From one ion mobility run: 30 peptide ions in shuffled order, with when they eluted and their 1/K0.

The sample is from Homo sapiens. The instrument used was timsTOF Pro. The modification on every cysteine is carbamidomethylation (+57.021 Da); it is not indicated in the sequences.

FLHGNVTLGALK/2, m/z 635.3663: 49.1 min, 1/K0 0.960
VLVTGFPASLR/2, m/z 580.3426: 64.1 min, 1/K0 0.907
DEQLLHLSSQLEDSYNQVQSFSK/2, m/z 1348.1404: 81.7 min, 1/K0 1.347
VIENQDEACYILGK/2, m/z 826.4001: 53.0 min, 1/K0 1.055
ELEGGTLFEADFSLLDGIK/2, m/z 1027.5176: 104.6 min, 1/K0 1.206
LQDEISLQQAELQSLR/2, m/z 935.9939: 68.0 min, 1/K0 1.167
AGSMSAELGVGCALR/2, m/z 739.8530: 53.9 min, 1/K0 1.011
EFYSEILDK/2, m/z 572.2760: 59.0 min, 1/K0 0.922
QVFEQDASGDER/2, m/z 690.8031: 27.4 min, 1/K0 0.982
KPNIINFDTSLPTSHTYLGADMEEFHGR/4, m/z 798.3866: 70.5 min, 1/K0 1.025
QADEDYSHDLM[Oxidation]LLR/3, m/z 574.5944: 55.5 min, 1/K0 0.865
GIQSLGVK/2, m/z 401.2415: 30.9 min, 1/K0 0.763
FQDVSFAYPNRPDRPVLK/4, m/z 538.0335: 52.1 min, 1/K0 0.873
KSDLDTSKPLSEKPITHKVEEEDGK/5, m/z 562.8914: 28.5 min, 1/K0 0.877
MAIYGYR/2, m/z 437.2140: 38.5 min, 1/K0 0.770
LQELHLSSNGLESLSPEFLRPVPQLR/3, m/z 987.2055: 83.7 min, 1/K0 1.217
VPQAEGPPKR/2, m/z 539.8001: 15.3 min, 1/K0 0.870
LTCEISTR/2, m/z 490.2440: 25.6 min, 1/K0 0.840
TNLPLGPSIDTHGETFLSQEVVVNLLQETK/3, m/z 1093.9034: 101.4 min, 1/K0 1.122
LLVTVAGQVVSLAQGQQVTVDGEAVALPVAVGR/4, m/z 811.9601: 101.7 min, 1/K0 1.072
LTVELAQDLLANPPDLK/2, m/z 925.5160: 88.3 min, 1/K0 1.157
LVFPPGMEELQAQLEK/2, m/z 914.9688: 89.2 min, 1/K0 1.127
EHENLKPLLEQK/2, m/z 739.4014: 29.5 min, 1/K0 1.045
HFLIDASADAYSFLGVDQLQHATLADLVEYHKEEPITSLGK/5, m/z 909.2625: 98.5 min, 1/K0 1.106
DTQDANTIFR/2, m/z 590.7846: 40.8 min, 1/K0 0.882
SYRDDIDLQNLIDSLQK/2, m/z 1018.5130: 85.8 min, 1/K0 1.189
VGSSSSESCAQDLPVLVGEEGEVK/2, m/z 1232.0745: 64.3 min, 1/K0 1.295
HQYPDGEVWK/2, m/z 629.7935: 32.7 min, 1/K0 0.940
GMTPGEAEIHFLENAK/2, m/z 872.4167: 62.5 min, 1/K0 1.157
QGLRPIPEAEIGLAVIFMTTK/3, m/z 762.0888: 102.0 min, 1/K0 0.930